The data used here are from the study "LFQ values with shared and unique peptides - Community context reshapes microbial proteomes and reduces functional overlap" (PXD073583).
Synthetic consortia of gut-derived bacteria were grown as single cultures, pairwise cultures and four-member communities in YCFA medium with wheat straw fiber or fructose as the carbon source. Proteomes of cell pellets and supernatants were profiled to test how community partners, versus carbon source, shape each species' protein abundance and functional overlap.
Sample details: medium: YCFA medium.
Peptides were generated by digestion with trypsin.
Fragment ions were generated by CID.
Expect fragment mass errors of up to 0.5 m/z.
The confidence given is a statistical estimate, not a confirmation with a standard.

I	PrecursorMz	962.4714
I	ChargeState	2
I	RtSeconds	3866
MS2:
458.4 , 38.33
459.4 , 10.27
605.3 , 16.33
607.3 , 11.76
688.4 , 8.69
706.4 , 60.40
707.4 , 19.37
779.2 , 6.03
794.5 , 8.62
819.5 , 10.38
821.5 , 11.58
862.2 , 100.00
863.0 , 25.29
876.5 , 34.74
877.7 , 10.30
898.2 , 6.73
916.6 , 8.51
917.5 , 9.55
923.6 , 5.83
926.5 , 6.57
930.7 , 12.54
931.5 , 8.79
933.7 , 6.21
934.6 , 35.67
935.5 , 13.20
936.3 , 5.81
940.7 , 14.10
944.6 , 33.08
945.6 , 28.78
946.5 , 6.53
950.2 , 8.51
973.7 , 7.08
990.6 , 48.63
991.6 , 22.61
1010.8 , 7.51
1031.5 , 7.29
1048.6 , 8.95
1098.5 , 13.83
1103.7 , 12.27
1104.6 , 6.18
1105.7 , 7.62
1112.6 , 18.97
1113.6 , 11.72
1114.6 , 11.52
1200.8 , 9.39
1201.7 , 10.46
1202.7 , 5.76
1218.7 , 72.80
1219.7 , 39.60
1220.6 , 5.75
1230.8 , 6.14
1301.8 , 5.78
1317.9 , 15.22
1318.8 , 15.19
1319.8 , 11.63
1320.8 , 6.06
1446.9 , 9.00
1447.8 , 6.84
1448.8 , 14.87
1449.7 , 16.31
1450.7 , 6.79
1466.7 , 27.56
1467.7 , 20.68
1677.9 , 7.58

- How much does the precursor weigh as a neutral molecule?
  1922.928 Da, i.e. (m/z − 1.00728) × 2.

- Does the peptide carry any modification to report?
  Yes, the peptide bears oxidation on M13.

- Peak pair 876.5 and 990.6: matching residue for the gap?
  The difference is 114.1, which corresponds to asparagine (N), residue mass 114.0.

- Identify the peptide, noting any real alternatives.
  DSFQEVDINGITM[Oxidation]PITK, 99%

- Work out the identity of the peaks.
  458.4 y4; 459.4 y4 isotope; 605.3 y5; 607.3 b5; 688.4 b6-H2O or y6-H2O; 706.4 y6 or b6; 819.5 y7; 821.5 b7; 876.5 y8; 916.6 b8-H2O; 917.5 b8-NH3; 934.6 b8; 935.5 b8 isotope; 973.7 y9-NH3; 990.6 y9; 991.6 y9 isotope; 1031.5 b9-NH3; 1048.6 b9; 1103.7 y10; 1104.6 y10 isotope; 1105.7 b10; 1200.8 y11-H2O or b11-H2O; 1201.7 y11-NH3 or b11-NH3; 1218.7 y11; 1219.7 y11 isotope; 1301.8 b12-H2O; 1317.9 y12; 1318.8 y12 isotope; 1446.9 y13; 1447.8 y13 isotope; 1448.8 b13-H2O; 1449.7 b13-NH3; 1450.7 b13-NH3 isotope; 1466.7 b13; 1467.7 b13 isotope